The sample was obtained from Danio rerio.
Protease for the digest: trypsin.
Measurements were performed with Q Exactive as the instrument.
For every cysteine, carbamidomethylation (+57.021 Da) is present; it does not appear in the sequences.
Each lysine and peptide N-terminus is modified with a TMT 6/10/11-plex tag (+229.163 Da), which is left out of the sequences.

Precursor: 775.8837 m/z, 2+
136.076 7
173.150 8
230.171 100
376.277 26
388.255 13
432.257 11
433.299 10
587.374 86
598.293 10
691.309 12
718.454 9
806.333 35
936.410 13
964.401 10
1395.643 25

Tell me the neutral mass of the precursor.
Using (m/z − 1.00728) × 2, the mass is 1549.753 Da.

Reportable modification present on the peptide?
No.

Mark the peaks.
whole tag at 230.17, y(1) at 376.28, a(1) at 388.26, y(2) at 433.30, y(4) at 587.37, b(3) at 691.31, b(4) at 806.33, a(6) at 936.41, b(6) at 964.40

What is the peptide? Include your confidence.
  WCDDGTPGGK [confident, 99%]

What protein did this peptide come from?
lysozyme (lyz, Q90YS5), residues 80 to 89.

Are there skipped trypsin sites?
No missed sites.

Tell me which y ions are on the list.
y1, y2 and y4.